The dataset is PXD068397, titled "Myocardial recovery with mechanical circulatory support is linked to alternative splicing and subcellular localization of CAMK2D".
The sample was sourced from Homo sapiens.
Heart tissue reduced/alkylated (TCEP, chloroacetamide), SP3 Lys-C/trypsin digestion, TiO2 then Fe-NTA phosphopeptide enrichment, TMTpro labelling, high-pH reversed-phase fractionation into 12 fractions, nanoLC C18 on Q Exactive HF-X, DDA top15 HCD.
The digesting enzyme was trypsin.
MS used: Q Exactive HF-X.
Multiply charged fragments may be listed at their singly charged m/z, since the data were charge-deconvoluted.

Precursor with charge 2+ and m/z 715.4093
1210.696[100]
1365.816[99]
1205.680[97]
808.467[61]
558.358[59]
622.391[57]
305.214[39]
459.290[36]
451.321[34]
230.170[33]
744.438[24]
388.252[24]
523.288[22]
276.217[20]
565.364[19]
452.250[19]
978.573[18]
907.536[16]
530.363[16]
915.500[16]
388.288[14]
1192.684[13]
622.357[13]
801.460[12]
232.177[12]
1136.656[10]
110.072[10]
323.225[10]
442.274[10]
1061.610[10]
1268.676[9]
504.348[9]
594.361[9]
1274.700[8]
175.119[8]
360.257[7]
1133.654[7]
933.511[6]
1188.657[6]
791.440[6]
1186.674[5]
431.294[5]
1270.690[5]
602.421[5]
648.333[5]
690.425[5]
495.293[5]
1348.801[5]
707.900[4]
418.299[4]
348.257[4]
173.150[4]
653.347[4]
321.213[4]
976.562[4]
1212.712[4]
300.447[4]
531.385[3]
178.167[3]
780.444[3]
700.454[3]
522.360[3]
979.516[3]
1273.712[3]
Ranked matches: {"(+304.21)-M(+15.99)AVWGNK(+304.21)": 0.99}
PTMs: a TMTpro tag on the N-terminus, oxidation on M1 and a TMTpro tag on K7
Theoretical neutral mass: 1428.8045 Da
Precursor mass error: -0.3 ppm
Share of listed intensity explained: 42%
Bond coverage: 6 of 6
Observed mass: 1428.804 Da
Peak labels: 451.32: y1, 565.36: y2, 622.39: y3, 808.47: y4, 907.54: y5, 978.57: y6, 452.25: b1, 523.29: b2, 622.36: b3, 791.44: y4-NH3, 459.29: b2-CH4SO, 558.36: b3-CH4SO, 744.44: b4-CH4SO, 801.46: b5-CH4SO, 915.50: b6-CH4SO, 495.29: a2, 594.36: a3, 305.21: intact tag